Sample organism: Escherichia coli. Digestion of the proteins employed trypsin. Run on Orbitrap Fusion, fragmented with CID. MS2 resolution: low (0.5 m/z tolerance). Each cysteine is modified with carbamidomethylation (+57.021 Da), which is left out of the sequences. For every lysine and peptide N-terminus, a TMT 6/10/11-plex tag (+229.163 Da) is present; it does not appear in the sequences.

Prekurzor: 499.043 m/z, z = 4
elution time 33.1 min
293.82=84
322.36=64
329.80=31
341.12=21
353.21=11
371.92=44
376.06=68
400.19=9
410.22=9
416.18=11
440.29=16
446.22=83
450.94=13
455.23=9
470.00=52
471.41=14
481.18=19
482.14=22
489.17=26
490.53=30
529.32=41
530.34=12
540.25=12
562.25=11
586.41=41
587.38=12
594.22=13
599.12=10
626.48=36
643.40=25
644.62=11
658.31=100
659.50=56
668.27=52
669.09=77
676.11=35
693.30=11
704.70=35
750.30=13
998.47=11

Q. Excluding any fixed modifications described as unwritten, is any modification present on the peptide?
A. No modification to report.

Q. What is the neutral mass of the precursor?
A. From (m/z − 1.00728) × 4 we get 1992.143 Da.

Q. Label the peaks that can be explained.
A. y3++ = 293.82 | y4++ = 322.36 | y5++ = 371.92 | y1 = 376.06 | b2 = 416.18 | y2-H2O = 471.41 | b3 = 529.32 | b3 iso1 = 530.34 | y9++ = 562.25 | y3 = 586.41 | y3 iso1 = 587.38 | b10++ = 626.48 | y4 = 643.40 | b4 = 658.31 | b4 iso1 = 659.50 | y11++ = 668.27 | b11++ = 676.11 | b12++ = 704.70 | b7 = 998.47

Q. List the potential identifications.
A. EGIEPDQPGVVGPIK, very strong, 99%

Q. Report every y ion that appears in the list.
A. y1, y3, y4, y5, y9 and y11.